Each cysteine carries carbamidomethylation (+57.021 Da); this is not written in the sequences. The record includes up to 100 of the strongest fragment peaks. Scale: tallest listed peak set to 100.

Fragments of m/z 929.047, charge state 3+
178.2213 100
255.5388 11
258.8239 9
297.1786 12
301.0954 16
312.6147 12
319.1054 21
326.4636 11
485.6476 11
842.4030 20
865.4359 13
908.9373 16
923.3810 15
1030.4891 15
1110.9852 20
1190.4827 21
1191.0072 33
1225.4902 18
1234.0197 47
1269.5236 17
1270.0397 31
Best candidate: CSASCCEDSQASMK(+114.04)QVHQCIER
Match confidence: 60%
Alternatives: another sequence or form, probability 40%
Peaks accounted for: 301.0954 is b_3-H2O, 319.1054 is b_3, 842.4030 is y_6, 923.3810 is precursor-NH3+++, 1190.4827 is y_18++, 1225.4902 is y_19-NH3++, 1234.0197 is y_19++, 1269.5236 is y_20++

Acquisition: Taxonomy: Homo sapiens. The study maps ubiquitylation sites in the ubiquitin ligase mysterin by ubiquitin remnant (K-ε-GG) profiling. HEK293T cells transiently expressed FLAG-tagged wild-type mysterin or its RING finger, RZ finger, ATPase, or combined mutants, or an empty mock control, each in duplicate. The sample: strain: HEK293T; material: cells; genotype: mysterin RZ finger mutant (H4509A) overexpression; extract: K-ε-GG ubiquitin remnant peptide enrichment. Peptides were generated by digestion with trypsin. Run on Orbitrap Fusion Lumos, fragmented with HCD.